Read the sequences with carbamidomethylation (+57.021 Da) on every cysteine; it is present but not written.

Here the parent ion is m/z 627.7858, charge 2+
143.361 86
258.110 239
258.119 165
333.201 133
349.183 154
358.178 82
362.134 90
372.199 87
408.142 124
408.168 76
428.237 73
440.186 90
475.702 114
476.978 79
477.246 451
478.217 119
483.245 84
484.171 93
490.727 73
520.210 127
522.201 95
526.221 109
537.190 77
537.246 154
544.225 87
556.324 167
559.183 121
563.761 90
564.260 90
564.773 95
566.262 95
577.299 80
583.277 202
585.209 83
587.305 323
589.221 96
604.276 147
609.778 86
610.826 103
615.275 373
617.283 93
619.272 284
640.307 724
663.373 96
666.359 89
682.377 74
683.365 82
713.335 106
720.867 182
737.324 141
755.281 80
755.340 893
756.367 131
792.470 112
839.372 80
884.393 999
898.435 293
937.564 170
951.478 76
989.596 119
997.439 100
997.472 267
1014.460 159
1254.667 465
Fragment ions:
y3	349.183
y4	477.246
y5	640.307
y6	755.340
y7	884.393
y8	997.472
y9(2+)	563.761
b3	258.110
b6	615.275
y6-H2O	737.324
y8-NH3(2+)	490.727
p-NH3(2+)	619.272
internal-EDY	408.142
y9(2+) iso1	564.260
Proposed peptides:
1) AGELEDYQSSR - 0.99
Chemical formula: C51H79N15O22 | Matched intensity: 44% | From protein: Sister-chromatid cohesion protein 3 (SCC3, O82265) | Order not fixed by the main ion series: A1-G2, S9-R11

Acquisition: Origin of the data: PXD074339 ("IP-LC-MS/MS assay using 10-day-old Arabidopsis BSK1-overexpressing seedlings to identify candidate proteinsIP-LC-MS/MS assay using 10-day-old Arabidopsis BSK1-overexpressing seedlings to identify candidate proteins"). Taxon: Arabidopsis thaliana. Proteins were cut into peptides with trypsin. Precursors were fragmented using CID; instrument: timsTOF Pro.